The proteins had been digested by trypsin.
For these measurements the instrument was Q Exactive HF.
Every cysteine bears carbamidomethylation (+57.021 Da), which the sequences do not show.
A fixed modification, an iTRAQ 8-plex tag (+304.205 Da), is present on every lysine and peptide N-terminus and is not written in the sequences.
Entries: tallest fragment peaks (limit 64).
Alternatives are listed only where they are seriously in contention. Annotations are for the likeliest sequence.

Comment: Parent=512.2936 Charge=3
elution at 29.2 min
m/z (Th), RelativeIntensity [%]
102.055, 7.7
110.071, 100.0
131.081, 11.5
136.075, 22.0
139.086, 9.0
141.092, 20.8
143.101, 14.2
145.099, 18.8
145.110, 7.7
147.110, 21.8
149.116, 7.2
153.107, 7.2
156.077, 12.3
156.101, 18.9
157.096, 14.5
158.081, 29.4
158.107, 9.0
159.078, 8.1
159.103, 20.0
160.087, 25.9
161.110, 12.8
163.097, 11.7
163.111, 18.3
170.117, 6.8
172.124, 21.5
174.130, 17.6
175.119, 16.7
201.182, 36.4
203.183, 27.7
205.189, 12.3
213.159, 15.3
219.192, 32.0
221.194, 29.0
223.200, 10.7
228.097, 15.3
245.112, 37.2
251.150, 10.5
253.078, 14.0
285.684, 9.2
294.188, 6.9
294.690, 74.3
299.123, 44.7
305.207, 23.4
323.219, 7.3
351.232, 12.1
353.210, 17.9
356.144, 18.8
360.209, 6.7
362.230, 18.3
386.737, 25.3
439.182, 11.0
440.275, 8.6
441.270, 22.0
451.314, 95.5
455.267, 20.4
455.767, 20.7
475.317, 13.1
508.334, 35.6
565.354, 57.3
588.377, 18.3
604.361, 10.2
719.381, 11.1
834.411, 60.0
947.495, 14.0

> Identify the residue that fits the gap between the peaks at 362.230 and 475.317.
The separation is 113.087, consistent with leucine or isoleucine (L/I) at residue mass 113.084.

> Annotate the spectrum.
451.31 = y1, 588.38 = y2, 294.69 = y2++, 351.23 = y3++, 362.23 = b1, 475.32 = b2, 604.36 = b3, 719.38 = b4, 834.41 = b5, 947.50 = b6, 102.06 = E immonium, 110.07 = H immonium

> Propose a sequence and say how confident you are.
1. GLEDDLHK | 99%